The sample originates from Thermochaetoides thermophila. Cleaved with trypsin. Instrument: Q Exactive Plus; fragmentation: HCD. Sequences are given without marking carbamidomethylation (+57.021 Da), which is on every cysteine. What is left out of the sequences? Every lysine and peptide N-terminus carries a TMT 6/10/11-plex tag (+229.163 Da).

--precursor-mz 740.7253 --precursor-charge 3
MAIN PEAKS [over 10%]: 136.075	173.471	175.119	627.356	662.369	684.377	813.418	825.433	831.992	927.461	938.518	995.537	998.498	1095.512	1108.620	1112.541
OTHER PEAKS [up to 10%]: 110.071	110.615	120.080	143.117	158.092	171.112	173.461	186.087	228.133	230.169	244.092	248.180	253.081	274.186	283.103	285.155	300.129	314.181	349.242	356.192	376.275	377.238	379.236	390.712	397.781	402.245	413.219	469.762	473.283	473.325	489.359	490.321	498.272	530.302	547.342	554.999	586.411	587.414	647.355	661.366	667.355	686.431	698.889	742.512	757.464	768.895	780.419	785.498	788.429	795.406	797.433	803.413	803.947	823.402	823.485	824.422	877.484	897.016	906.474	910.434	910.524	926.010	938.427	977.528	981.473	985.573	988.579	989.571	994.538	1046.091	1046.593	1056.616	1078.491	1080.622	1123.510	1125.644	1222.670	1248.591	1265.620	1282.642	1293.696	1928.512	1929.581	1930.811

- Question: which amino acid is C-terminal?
  R, arginine.

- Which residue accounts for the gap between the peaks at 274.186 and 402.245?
  The step is 128.059; glutamine (Q) has residue mass 128.059 and matches it.

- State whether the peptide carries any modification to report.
  No modifications to list.

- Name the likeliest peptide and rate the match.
  1) FLGDYLGINANEGPGAQVR (high)

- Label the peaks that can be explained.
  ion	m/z
imm. F	120.080
imm. Y	136.075
internal-LG-CO	143.117
y1-NH3	158.092
internal-LG	171.112
y1	175.119
internal-NA	186.087
internal-IN	228.133
intact tag	230.169
internal-NE	244.092
y2	274.186
internal-GIN	285.155
internal-NAN	300.129
y6++	314.181
a1	349.242
internal-GINA	356.192
b1	377.238
y3	402.245
y4	473.283
b2	490.321
y5	530.302
b3	547.342
y6	627.356
b4	662.369
y7-NH3	667.355
y7	684.377
y8-H2O	795.406
a5	797.433
y8	813.418
b5	825.433
y9-NH3	910.434
a6	910.524
y9	927.461
b6	938.518
b7-H2O	977.528
y10-NH3	981.473
b7	995.537
y10	998.498
a8	1080.622
y11-NH3	1095.512
b8	1108.620
y11	1112.541
b9	1222.670
y13-NH3	1265.620
y13	1282.642
b10	1293.696

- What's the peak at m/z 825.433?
  The ion at m/z 825.433 is b5, corresponding to the first 5 residues (FLGDY), charge 1+.

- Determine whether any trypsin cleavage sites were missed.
  There are none.